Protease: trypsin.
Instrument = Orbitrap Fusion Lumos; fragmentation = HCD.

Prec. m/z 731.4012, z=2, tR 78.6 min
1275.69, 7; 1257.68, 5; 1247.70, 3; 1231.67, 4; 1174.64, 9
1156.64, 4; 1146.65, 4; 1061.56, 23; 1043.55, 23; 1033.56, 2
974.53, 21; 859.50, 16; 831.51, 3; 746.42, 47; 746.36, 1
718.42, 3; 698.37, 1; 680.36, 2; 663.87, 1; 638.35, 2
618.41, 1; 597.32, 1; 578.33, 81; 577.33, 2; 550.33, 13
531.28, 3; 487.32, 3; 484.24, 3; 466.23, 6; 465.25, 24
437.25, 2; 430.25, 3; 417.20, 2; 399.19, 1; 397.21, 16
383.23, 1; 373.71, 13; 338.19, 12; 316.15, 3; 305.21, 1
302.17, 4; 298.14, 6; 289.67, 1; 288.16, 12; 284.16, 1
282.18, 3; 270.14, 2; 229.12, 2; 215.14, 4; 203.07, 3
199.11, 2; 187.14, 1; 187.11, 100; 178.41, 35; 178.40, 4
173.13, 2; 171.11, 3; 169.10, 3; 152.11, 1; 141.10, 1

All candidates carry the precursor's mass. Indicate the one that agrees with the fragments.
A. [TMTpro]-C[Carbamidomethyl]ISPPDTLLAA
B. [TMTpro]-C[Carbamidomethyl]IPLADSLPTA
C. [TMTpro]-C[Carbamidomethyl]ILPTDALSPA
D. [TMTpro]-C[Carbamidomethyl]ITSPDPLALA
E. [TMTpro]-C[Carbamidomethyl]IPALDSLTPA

E; [TMTpro]-C[Carbamidomethyl]IPALDSLTPA.

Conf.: 0.99
Peak assignments:
ion	m/z
y2-H2O	169.10
int. TP-CO	171.11
y2	187.11
int. LT-CO	187.14
int. TP	199.11
int. DS	203.07
int. LT	215.14
int. LD	229.12
y3-H2O	270.14
int. IPA	282.18
int. SLT-H2O	284.16
y3	288.16
int. LDS-H2O	298.14
int. SLT	302.17
whole tag	305.21
int. LDS	316.15
y4-H2O	383.23
int. PALD	397.21
int. DSLT	417.20
a1	437.25
b1	465.25
int. PALDS	484.24
a2	550.33
b2	578.33
int. PALDSL	597.32
y7-H2O	698.37
a4	718.42
b4	746.42
a5	831.51
b5	859.50
b6	974.53
a7	1033.56
b7-H2O	1043.55
b7	1061.56
a8	1146.65
b8-H2O	1156.64
b8	1174.64
a9	1247.70
b9-H2O	1257.68
b9	1275.69